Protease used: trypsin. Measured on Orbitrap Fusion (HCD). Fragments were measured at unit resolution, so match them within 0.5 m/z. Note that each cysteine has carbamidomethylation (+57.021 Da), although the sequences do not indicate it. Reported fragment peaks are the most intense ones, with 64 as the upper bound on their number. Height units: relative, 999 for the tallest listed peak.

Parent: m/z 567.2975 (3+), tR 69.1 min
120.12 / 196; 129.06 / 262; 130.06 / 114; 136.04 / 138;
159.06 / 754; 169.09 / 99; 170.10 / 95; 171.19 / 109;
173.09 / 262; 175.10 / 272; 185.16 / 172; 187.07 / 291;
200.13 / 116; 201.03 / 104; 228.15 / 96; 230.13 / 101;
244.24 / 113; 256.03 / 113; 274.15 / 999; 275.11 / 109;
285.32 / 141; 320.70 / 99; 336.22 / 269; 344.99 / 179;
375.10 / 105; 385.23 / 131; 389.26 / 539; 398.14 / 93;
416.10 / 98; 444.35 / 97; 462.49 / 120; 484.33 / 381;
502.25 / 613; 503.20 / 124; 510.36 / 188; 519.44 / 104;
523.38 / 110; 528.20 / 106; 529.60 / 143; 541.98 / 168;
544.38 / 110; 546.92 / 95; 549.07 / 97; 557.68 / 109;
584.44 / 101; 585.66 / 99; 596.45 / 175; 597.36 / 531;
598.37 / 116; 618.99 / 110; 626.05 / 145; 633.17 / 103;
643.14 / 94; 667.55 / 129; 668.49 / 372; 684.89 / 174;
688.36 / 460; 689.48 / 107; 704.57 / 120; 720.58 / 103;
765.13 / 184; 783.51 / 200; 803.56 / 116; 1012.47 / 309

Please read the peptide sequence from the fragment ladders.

Precursor: m/z 567.2975; charge: 3+; neutral mass: 1698.871 Da.

y series (read from the C-terminus; start 19.018, water plus a proton):
y1 175.10: +156.08 = R
y2 274.15: +99.05 = V
y3 389.26: +115.11 = D
y4 502.25: +112.99 = L/I
y5 688.36: +186.11 = W
The last y ion falls 1011.52 short of MH+, which corresponds to an unassigned stretch

Take a proton (1.007) as the start and read the b series from the N-terminus:
b(n) 385.23: +384.22 = an unassigned stretch
b(n) 484.33: +99.10 = V
b(n) 597.36: +113.03 = L/I
b(n) 668.49: +71.13 = A
b(n) 783.51: +115.02 = D
b(n) 1012.47: +228.96 = a gap, perhaps D + N, or K/Q + T

Partial sequence: <gap 384.22>VLAD<gap 228.96>WLDVR. Each L may be isoleucine.

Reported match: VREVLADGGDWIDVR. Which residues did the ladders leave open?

- VRE: calculated 384.212, observed 384.22
- GGD: calculated 229.070, observed 228.96
The peptide's calculated mass is 1698.869 Da.

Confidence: 0.99
Peak labels: 159.06 Imm-W; 175.10 y1; 228.15 a2; 274.15 y2; 385.23 b3; 389.26 y3; 484.33 b4; 502.25 y4; 503.20 y4 13C; 597.36 b5; 598.37 b5 13C; 668.49 b6; 688.36 y5; 689.48 y5 13C; 783.51 b7; 1012.47 b10